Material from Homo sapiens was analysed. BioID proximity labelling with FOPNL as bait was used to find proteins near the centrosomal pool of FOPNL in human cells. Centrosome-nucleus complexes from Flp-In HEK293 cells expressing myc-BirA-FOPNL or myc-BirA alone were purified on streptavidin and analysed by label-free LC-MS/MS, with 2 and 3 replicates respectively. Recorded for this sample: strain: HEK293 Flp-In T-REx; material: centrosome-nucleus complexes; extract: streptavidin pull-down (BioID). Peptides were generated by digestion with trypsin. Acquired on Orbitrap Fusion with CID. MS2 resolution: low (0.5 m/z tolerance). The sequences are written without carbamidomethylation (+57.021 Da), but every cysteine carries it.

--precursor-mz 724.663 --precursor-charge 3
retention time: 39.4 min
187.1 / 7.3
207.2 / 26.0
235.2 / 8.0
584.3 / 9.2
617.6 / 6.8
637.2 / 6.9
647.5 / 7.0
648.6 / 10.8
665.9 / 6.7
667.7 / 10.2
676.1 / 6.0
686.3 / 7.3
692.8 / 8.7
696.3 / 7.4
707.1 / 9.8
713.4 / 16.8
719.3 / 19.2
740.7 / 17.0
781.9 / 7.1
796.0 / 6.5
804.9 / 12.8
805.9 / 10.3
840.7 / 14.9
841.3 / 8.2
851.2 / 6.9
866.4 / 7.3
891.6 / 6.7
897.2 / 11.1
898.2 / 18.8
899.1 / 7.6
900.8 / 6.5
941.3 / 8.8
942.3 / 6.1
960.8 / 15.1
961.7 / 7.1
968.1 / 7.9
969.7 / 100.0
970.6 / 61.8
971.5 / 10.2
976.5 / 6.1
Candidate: SFGSNAEGQHSGFGPQPNPEK
Posterior probability: 0.99
Chemical formula: C93H134N28O33; Intensity explained: 42%; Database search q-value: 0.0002; Protein: Leukocyte receptor cluster member 8 (LENG8, Q96PV6); Organism: Homo sapiens; Observed mass: 2170.967 Da
Matched peaks: 187.1 is y3++, 207.2 is a2, 235.2 is b2, 584.3 is y5, 740.7 is y14++, 796.0 is y15-H2O++, 804.9 is y15++, 840.7 is y16++, 866.4 is y8, 897.2 is y17++, 941.3 is y18++, 969.7 is y19++